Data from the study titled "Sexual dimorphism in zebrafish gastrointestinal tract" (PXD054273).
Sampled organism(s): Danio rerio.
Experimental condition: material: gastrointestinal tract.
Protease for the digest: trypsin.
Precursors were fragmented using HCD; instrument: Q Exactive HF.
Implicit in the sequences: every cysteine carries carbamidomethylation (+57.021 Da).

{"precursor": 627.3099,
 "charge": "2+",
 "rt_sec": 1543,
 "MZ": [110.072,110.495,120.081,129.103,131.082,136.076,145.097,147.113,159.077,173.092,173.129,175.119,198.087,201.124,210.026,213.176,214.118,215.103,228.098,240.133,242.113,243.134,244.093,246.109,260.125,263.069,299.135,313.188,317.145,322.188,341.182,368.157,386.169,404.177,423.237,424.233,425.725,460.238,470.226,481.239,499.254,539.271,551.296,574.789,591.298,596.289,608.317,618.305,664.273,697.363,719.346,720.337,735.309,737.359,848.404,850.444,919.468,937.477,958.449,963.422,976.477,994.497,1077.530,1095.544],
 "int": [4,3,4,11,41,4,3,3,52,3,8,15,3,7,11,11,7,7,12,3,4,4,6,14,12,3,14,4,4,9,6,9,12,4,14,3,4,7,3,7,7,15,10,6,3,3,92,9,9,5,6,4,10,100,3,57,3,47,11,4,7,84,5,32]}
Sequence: SATGSLEGQTFR [99%]
Modifications: none | Elemental formula: C52H84N16O20 | Calculated monoisotopic mass: 1252.6048 Da | Explained intensity: 82% | Bond coverage: 10 of 11 | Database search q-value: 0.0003 | Source protein: Cathepsin L.1 isoform X1 (ctsl.1, A0A8M2B577) | Measured neutral mass: 1252.605 Da
Fragment annotation: 175.119 (y1); 322.188 (y2); 423.237 (y3); 551.296 (y4); 608.317 (y5); 737.359 (y6); 850.444 (y7); 425.725 (y7^2+); 937.477 (y8); 994.497 (y9); 1095.544 (y10); 159.077 (b2); 260.125 (b3); 317.145 (b4); 404.177 (b5); 719.346 (y6-H2O); 720.337 (y6-NH3); 919.468 (y8-H2O); 460.238 (y8-H2O^2+); 1077.530 (y10-H2O); 539.271 (y10-H2O^2+); 574.789 (y11-H2O^2+); 242.113 (b3-H2O); 299.135 (b4-H2O); 386.169 (b5-H2O); 499.254 (b6-H2O); 131.082 (a2); 618.305 (precursor-H2O^2+); 145.097 (internal-AT-CO); 173.092 (internal-AT); 173.129 (internal-SL-CO); 201.124 (internal-SL); 228.098 (internal-TGS-H2O); 243.134 (internal-LE); 246.109 (internal-TGS); 120.081 (F immonium)